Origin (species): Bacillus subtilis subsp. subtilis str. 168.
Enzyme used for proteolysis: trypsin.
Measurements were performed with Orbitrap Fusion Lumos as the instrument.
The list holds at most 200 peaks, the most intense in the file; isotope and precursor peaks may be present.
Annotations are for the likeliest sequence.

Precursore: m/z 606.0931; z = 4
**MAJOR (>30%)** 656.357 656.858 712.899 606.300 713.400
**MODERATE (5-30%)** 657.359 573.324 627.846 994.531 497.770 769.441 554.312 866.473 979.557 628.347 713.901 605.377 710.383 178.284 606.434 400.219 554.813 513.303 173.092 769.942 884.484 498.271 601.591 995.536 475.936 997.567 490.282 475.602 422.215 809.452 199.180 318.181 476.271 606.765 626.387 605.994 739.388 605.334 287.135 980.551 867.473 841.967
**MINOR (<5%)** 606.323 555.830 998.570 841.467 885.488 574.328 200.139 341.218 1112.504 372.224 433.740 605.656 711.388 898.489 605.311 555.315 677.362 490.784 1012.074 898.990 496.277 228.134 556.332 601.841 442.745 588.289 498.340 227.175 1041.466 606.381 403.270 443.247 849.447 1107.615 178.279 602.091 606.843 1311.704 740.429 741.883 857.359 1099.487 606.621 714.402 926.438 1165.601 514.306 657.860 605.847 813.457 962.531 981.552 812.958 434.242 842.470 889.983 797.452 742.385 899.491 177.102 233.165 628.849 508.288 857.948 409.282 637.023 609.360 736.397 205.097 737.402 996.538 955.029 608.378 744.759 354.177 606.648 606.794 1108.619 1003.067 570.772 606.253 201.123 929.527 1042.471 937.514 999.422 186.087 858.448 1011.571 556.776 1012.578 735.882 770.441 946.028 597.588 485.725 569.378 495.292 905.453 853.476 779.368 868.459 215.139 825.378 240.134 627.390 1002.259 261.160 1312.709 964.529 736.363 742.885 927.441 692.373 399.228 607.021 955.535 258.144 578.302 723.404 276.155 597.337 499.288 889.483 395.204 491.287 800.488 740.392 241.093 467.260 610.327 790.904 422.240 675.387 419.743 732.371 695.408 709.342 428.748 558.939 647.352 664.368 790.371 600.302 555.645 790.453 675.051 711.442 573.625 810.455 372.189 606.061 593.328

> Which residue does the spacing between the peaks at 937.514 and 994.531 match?
With a residue mass of 57.021, glycine (G) matches the gap of 57.017.

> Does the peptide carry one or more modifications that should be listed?
Nope.

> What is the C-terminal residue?
The residue is lysine (K).

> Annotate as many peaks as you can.
276.155 → y2
573.324 → y5
710.383 → y6
809.452 → y7
937.514 → y8
994.531 → y9
497.770 → y9^2
1107.615 → y10
554.312 → y10^2
627.846 → y11^2
1311.704 → y12
656.357 → y12^2
712.899 → y13^2
475.602 → y13^3
769.441 → y14^2
812.958 → y15^2
841.467 → y16^2
898.489 → y17^2
955.029 → y18^2
637.023 → y18^3
1011.571 → y19^2
173.092 → b2
287.135 → b3
400.219 → b4
513.303 → b5
626.387 → b6
740.429 → b7
797.452 → b8
884.484 → b9
997.567 → b10
258.144 → y2-H2O
692.373 → y6-H2O
647.352 → y12-H2O^2
889.483 → y17-H2O^2
889.983 → y17-NH3^2
946.028 → y18-H2O^2
1003.067 → y19-NH3^2
495.292 → b5-H2O
496.277 → b5-NH3
608.378 → b6-H2O
609.360 → b6-NH3
723.404 → b7-NH3
866.473 → b9-H2O
979.557 → b10-H2O
372.224 → a4
601.591 → p-H2O^4
601.841 → p-NH3^4
177.102 → int(GF-CO)
186.087 → int(AN)
199.180 → int(IL-CO)
200.139 → int(NI-CO)
201.123 → int(SL)
205.097 → int(GF)
227.175 → int(IL)
228.134 → int(NI)
233.165 → int(FI-CO)
261.160 → int(FI)
318.181 → int(IGF)
341.218 → int(NIL)
372.189 → int(LNGS)
422.215 → int(GQVH)
475.936 → y13^3+i
476.271 → y13^3+2i
498.271 → y9^2+i
514.306 → b5+i
554.813 → y10^2+i
555.315 → y10^2+2i
574.328 → y5+i
602.091 → p-NH3^4+i
627.390 → b6+i
628.347 → y11^2+i
628.849 → y11^2+2i
656.858 → y12^2+i
657.359 → y12^2+2i
657.860 → y12^2+3i
711.388 → y6+i
713.400 → y13^2+i
713.901 → y13^2+2i
714.402 → y13^2+3i
769.942 → y14^2+i
770.441 → y14^2+2i
810.455 → y7+i
813.457 → y15^2+i
841.967 → y16^2+i
842.470 → y16^2+2i
867.473 → b9-H2O+i
885.488 → b9+i
898.990 → y17^2+i
899.491 → y17^2+2i
955.535 → y18^2+i
995.536 → y9+i
996.538 → y9+2i
998.570 → b10+i
1012.074 → y19^2+i
1012.578 → y19^2+2i
1108.619 → y10+i
1312.709 → y12+i

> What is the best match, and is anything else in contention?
{"TANILLNGSLIGFIGQVHPSLEK": "confident"}

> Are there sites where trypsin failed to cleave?
No missed sites.

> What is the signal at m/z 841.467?
The identity of the m/z 841.467 peak is y16^2: the last 16 residues (GSLIGFIGQVHPSLEK), charge 2+.

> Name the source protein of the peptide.
Phenylalanine--tRNA ligase beta subunit (pheT, P17922), residues 657 to 679.

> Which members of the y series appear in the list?
y2, y5, y6, y7, y8, y9, y10, y11, y12, y13, y14, y15, y16, y17, y18 and y19.